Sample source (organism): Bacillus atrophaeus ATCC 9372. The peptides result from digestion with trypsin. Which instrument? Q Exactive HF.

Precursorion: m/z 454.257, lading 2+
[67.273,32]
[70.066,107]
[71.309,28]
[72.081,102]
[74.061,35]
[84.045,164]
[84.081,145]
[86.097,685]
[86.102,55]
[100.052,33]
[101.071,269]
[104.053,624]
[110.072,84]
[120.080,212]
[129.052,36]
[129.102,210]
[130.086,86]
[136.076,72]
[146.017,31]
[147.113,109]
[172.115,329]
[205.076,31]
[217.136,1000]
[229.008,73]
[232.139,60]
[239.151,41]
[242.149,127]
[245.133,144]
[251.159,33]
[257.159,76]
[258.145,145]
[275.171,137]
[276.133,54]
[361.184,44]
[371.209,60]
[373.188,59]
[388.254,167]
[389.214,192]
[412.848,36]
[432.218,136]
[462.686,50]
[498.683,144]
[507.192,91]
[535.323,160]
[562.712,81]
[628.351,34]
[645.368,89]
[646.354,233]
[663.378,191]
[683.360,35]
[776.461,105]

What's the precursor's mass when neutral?
That works out to 906.499 Da: (m/z − 1.00728) × 2.

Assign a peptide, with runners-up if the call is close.
1) MLQFLQK | 0.99

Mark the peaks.
147.113  y1
275.171  y2
388.254  y3
535.323  y4
663.378  y5
776.461  y6
245.133  b2
373.188  b3
129.102  y1-H2O
130.086  y1-NH3
257.159  y2-H2O
258.145  y2-NH3
646.354  y5-NH3
217.136  a2
242.149  internal LQ
276.133  internal QF
389.214  internal LQF
84.045  Imm-Q-NH3
84.081  Imm-K-NH3
86.097  Imm-L/I
101.071  Imm-Q
104.053  Imm-M
120.080  Imm-F

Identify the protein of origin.
PTS system N-acetylglucosamine-specific transporter subunit IICB (BATR1942_01455, A0ABM5LU30), residues 1 to 7.

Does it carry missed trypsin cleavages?
None were missed.

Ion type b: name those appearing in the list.
b2 and b3.

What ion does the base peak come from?
m/z 217.136: a2, the first 2 residues (ML), charge 1+, minus CO.